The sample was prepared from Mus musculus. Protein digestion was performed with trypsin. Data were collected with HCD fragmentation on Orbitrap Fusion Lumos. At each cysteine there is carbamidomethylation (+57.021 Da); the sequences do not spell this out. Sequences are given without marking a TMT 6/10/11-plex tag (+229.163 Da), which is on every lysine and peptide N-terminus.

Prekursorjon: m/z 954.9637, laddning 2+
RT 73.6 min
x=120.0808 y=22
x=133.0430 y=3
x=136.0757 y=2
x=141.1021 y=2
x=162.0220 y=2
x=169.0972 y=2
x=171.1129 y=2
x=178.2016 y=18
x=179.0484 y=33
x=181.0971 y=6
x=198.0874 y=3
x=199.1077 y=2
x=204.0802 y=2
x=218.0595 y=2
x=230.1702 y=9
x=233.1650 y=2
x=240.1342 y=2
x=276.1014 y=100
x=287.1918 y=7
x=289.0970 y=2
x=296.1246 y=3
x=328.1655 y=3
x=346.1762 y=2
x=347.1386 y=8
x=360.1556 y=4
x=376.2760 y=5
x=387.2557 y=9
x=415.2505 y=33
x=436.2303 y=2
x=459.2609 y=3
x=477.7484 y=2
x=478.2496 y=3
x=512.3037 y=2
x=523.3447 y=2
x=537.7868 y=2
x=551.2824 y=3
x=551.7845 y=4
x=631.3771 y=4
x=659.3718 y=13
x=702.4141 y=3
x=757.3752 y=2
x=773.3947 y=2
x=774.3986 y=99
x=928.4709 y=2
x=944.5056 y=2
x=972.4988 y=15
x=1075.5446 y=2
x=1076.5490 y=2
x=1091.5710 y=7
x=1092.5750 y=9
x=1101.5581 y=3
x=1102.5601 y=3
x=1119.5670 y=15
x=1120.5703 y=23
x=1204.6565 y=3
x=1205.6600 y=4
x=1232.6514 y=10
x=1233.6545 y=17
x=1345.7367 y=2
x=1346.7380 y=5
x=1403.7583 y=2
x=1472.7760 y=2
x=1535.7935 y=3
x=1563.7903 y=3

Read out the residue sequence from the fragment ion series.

Since the precursor at m/z 954.9637 has charge 2+, its neutral mass is 1907.913 Da.

Beginning at water plus a proton (19.018), read the y ions from the C-terminus:
y1 179.0484: +160.0306 = C(+57.02)
y2 276.1014: +97.0530 = P
y3 347.1386: +71.0372 = A
Delta (MH+ - last y): 1561.78 = a stretch that the mass alone does not identify

b series | from N-terminus | start H+ (1.007):
b1 287.1918: +286.1845 = G with the terminal +229.16
b2 415.2505: +128.0587 = Q
b3 512.3037: +97.0532 = P
b4 659.3718: +147.0681 = F
b5 774.3986: +115.0268 = D
b7 972.4988: +198.1002 = possibly P + T
b8 1119.5670: +147.0682 = F
b9 1232.6514: +113.0844 = L/I
b10 1345.7367: +113.0853 = L/I

Joining the ladders at b 1345.7367 and y 347.1386: 217.05 = possibly C(+57.02) + G

These steps get as far as GQPFD<198.1002>FLL<217.05>APC, leaving the gaps open. I and L are not distinguished.

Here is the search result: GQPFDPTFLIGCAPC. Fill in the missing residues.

- PT: calculated 198.100, observed 198.1002
- GC(cam): calculated 217.052, observed 217.05
Total: 1907.911 Da calculated, 1907.913 Da from the precursor.

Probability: 0.99
Matched peaks: 276.1014 is y2; 774.3986 is b5; 415.2505 is b2; 179.0484 is y1; 120.0808 is immonium F; 1119.5670 is b8; 972.4988 is b7; 659.3718 is b4; 1232.6514 is b9; 387.2557 is a2; 1092.5750 is a8 M+1; 230.1702 is cleaved tag; 347.1386 is y3; 287.1918 is b1; 1091.5710 is a8; 181.0971 is internal-PT-H2O; 1205.6600 is a9 M+1; 631.3771 is a4; 360.1556 is internal-PFD; 1102.5601 is b8-H2O M+1; 1204.6565 is a9; 133.0430 is immonium C(cam); 1101.5581 is b8-H2O; 459.2609 is internal-PTFL; 328.1655 is internal-PTF-H2O; 346.1762 is internal-PTF; 944.5056 is a7; 199.1077 is internal-PT; 141.1021 is internal-AP-CO; 169.0972 is internal-AP; 171.1129 is internal-IG; 512.3037 is b3; 757.3752 is b5-NH3; 1345.7367 is b10; 289.0970 is internal-GCA; 218.0595 is internal-GC